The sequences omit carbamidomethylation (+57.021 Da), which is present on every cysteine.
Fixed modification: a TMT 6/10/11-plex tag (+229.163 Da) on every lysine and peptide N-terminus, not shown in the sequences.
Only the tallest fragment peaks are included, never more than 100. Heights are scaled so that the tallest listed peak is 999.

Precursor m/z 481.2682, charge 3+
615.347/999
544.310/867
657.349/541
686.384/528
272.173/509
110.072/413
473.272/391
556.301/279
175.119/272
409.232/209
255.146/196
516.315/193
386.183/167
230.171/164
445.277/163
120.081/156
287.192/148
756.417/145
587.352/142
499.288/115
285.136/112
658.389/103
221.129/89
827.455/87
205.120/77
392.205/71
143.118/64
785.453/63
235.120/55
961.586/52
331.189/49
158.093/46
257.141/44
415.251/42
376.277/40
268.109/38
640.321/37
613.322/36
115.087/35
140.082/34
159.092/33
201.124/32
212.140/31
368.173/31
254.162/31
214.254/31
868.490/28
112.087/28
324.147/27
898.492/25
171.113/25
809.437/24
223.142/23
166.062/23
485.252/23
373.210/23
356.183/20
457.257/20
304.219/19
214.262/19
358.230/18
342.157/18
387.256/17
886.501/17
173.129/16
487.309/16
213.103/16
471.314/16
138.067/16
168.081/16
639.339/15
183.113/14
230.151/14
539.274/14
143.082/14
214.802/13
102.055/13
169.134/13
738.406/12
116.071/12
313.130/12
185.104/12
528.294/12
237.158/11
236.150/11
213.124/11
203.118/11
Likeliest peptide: GWAAAVTFHPR
Confidence: 99%
Mods: only the fixed ones | Theoretical neutral mass: 1440.7829 Da | Mass error: -0.1 ppm | Intensity explained: 88% | Bonds covered: 10 of 10 | Organism: Homo sapiens | Neutral mass: 1440.783 Da | Order not fixed by the main ion series: none
Fragment ions:
110.072 immonium H
112.087 immonium R-NH3
115.087 internal-AA-CO
120.081 immonium F
143.082 internal-AA
143.118 internal-AV-CO
158.093 y1-NH3+
159.092 immonium W
171.113 internal-AV
173.129 internal-VT-CO
175.119 y1+
183.113 internal-VT-H2O
201.124 internal-VT
205.120 y3++
230.171 whole tag
235.120 internal-HP
254.162 y2-H2O+
255.146 y2-NH3+
257.141 internal-FH-CO
272.173 y2+
285.136 internal-FH
287.192 b1+
368.173 internal-TFH-H2O
386.183 internal-TFH
392.205 y3-NH3+
409.232 y3+
445.277 a2+
473.272 b2+
485.252 internal-VTFH
516.315 a3+
539.274 y4-NH3+
544.310 b3+
556.301 y4+
587.352 a4+
615.347 b4+
639.339 y5-H2O+
640.321 y5-NH3+
657.349 y5+
658.389 a5+
686.384 b5+
738.406 y6-H2O+
756.417 y6+
785.453 b6+
809.437 y7-H2O+
827.455 y7+
868.490 b7-H2O+
886.501 b7+
898.492 y8+

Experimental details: The sample derives from Homo sapiens. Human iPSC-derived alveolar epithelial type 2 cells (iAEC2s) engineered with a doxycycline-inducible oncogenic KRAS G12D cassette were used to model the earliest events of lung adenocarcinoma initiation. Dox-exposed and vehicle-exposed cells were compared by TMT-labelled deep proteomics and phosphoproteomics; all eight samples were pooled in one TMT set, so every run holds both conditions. The sample: strain: iPSC line with NKX2-1 GFP and SFTPC tdTomato reporters; material: iPSC-derived alveolar epithelial type 2 cells; genotype: doxycycline-inducible KRAS G12D in AAVS1; extract: whole proteome; tmt mix: doxycycline vs vehicle. Digestion: trypsin. The measurements were made on Q Exactive HF-X. Multiply charged fragments may be listed at their singly charged m/z, since the data were charge-deconvoluted.